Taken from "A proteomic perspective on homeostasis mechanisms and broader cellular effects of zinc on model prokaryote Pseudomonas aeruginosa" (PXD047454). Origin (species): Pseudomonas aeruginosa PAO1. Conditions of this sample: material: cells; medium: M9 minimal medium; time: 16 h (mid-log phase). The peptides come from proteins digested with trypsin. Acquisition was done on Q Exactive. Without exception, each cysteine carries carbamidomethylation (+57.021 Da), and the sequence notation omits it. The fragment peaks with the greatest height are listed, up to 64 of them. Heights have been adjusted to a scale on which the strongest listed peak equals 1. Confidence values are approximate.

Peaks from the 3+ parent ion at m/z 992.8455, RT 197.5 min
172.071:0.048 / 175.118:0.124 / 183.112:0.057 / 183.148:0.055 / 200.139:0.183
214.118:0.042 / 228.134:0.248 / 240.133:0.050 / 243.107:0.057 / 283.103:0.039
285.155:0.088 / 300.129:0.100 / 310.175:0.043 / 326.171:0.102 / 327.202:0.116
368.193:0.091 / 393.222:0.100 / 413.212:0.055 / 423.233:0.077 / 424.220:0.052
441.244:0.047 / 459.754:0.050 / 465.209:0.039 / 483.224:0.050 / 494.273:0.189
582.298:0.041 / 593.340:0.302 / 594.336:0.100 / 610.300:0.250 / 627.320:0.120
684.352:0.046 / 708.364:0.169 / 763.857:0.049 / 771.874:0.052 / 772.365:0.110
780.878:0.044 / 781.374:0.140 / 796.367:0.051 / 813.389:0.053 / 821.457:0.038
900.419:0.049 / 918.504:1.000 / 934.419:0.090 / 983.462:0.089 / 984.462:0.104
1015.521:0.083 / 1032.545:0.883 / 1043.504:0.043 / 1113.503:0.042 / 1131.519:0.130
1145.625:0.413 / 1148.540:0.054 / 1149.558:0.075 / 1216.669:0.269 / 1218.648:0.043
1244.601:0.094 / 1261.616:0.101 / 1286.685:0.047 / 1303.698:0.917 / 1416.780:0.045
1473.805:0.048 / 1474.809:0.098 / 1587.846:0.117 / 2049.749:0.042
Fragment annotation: 175.12 y1; 393.22 y3; 494.27 y4; 593.34 y5; 708.36 y6; 821.46 y7; 918.50 y8; 459.75 y8++; 1032.55 y9; 1145.63 y10; 1216.67 y11; 1303.70 y12; 1416.78 y13; 1473.81 y14; 1587.85 y15; 228.13 b2; 327.20 b3; 441.24 b4; 627.32 b5; 684.35 b6; 813.39 b7; 900.42 b8; 1148.54 b10; 1261.62 b11; 1015.52 y9-NH3; 1286.69 y12-NH3; 310.18 b3-NH3; 423.23 b4-H2O; 424.22 b4-NH3; 610.30 b5-NH3; 796.37 b7-NH3; 983.46 b9-H2O; 1131.52 b10-NH3; 1244.60 b11-NH3; 200.14 a2; 172.07 internal NG; 214.12 internal VN; 243.11 internal QN; 285.16 internal NGI; 300.13 internal QNG; 326.17 internal PID; 413.21 internal IQNG; 984.46 b9-H2O isotope
Proposed peptide: QVVNWGESTFIQNGISAINPIDVTAFR [99%]
Chemical formula: C134H206N36O41
Monoisotopic mass: 2975.5141 Da
Matched intensity: 84%
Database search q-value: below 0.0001
Source protein: DUF1302 domain-containing protein (PA3923, Q9HX90)
Residues: 167-193